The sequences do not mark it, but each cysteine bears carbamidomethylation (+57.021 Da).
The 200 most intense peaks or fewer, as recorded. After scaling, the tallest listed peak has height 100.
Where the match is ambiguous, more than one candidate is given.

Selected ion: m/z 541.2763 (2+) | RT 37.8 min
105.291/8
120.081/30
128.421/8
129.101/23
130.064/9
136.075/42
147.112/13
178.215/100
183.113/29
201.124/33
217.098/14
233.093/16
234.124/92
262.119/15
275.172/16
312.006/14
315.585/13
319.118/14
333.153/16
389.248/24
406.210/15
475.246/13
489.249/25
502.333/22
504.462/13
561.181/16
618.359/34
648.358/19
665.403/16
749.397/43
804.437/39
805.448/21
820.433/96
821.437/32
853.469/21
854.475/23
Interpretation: NFATK(gg)MGAK, 99%
Modifications: a diglycine remnant of ubiquitin on K5
Precursor error: -0.5 ppm
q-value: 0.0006
Protein: ATP-dependent 6-phosphofructokinase, muscle type (PFKM, P08237)
Precursor neutral mass: 1080.538 Da
Order not fixed by the main ion series: N1-F2, G7-A8
Fragment assignments: 147.112 (y1), 275.172 (y3), 406.210 (y4), 648.358 (y5), 749.397 (y6), 820.433 (y7), 262.119 (b2), 333.153 (b3), 129.101 (y1-H2O), 201.124 (y2-NH3), 475.246 (y8-H2O++), 234.124 (a2), 120.081 (imm F), 821.437 (y7 isotope)

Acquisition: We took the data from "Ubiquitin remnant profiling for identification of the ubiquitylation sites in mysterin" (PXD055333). Derived from Homo sapiens. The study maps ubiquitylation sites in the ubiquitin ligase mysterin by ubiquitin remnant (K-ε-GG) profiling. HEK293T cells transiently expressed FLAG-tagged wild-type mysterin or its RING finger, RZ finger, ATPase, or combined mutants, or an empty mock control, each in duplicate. Experimental condition: strain: HEK293T; material: cells; genotype: mysterin ATPase mutant (K2426A/K2775A) overexpression; extract: K-ε-GG ubiquitin remnant peptide enrichment. Digestion: trypsin. Which instrument and fragmentation? Orbitrap Fusion Lumos and HCD.